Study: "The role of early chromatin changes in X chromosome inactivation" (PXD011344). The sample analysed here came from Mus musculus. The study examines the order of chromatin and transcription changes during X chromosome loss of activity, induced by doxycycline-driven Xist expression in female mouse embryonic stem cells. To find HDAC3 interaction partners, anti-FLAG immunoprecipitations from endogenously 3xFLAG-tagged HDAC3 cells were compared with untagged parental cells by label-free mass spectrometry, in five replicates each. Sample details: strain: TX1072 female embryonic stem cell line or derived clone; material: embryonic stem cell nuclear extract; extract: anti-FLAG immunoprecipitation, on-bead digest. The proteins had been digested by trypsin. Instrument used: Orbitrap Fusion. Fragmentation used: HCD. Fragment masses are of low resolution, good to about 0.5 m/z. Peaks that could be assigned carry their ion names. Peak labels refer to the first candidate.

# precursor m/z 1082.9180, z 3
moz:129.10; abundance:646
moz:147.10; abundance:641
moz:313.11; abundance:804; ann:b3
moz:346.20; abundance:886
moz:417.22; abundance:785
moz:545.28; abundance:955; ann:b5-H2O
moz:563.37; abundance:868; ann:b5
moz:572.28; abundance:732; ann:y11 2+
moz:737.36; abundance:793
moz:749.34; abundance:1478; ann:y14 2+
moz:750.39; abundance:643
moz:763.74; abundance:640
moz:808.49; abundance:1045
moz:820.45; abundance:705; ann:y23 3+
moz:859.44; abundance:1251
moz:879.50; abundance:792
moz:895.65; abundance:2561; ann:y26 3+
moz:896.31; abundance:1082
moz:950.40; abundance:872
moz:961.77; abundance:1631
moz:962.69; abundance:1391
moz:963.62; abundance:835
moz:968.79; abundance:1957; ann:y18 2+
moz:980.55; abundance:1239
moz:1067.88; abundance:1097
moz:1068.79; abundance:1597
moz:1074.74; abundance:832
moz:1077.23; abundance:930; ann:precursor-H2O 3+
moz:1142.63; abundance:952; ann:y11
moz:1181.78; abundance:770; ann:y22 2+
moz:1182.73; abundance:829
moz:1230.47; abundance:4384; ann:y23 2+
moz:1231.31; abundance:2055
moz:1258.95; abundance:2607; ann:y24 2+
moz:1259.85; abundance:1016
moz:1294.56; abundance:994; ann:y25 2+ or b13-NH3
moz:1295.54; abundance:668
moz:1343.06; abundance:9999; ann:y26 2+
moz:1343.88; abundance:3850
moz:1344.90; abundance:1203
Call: LAQSYPAGPPTLDPINDLQLKDVAVVEGGLR
Match probability: 90%
PTMs: none; Calculated monoisotopic mass: 3245.7296 Da; Bonds covered: 8 of 30; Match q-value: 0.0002; Residues whose order the peaks leave open: L1-Q3, S4-Y5, P6-A7, P10-D13, P14-D17, L18-L20, K21-R31